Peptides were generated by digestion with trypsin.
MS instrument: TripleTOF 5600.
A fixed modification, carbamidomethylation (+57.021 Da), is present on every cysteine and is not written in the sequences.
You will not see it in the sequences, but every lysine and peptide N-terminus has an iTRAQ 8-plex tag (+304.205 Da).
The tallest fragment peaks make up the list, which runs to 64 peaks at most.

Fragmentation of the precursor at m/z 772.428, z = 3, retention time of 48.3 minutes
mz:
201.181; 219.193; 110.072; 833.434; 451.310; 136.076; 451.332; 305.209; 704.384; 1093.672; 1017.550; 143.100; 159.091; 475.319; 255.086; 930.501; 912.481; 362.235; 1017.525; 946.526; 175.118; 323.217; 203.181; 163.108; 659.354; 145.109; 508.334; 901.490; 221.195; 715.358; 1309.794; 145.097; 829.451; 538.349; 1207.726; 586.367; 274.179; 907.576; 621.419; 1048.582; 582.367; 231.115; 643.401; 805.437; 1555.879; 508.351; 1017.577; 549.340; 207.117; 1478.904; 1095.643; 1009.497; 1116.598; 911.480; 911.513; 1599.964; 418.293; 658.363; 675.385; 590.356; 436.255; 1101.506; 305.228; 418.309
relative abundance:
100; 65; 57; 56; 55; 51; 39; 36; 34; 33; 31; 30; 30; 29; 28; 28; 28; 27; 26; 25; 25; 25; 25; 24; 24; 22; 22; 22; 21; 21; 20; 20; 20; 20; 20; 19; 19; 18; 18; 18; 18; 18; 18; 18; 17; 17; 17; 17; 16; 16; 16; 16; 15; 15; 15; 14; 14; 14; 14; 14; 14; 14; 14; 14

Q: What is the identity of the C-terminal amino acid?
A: That is lysine (K).

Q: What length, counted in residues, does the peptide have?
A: 15 residues.

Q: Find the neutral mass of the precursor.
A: From (m/z − 1.00728) × 3 we get 2314.262 Da.

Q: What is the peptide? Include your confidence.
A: GINDELAVFLHGYMK
Posterior probability: 99%

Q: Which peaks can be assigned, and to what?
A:
immonium H	110.072
immonium Y	136.076
b1	362.235
y1	451.310
b2	475.319
y2	582.367
b4	704.384
a5	805.437
b5	833.434
y13-17^2+	912.481
b6	946.526
b7	1017.550
b8	1116.598